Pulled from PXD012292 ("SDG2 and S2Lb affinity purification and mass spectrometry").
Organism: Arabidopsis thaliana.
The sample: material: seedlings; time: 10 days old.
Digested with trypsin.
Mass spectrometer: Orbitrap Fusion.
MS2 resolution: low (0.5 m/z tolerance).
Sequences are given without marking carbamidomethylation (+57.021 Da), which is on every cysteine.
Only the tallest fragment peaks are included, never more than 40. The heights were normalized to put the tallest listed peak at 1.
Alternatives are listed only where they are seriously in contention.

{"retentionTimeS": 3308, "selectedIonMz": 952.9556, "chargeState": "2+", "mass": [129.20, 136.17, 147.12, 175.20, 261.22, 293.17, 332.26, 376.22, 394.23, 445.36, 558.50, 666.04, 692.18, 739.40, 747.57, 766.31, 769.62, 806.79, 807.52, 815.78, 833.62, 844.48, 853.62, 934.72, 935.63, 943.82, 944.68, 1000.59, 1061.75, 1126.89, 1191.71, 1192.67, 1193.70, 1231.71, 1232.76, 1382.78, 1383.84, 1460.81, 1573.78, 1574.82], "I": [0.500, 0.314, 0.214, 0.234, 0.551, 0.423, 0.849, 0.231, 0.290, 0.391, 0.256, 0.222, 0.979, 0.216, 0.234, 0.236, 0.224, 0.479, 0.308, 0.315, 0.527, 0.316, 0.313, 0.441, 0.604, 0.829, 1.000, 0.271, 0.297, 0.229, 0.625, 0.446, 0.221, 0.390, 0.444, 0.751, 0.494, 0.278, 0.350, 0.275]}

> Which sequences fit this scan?
YETEPSHDWTTLIANK
Assignment confidence: confident, 99%
Alternatives: none in contention

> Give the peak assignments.
129.20 = y1-18; 147.12 = y1; 261.22 = y2; 293.17 = b2; 332.26 = y3; 376.22 = b3-18; 394.23 = b3; 445.36 = y4; 558.50 = y5; 692.18 = y12(2+); 747.57 = y13-18(2+); 844.48 = b7; 943.82 = parent-18(2+); 1061.75 = y9; 1382.78 = y12; 1383.84 = y12 M+1; 1460.81 = b12; 1573.78 = b13; 1574.82 = b13 M+1

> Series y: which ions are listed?
y1, y2, y3, y4, y5, y9 and y12.

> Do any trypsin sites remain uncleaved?
No site was missed.

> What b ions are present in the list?
b2, b3, b7, b12 and b13.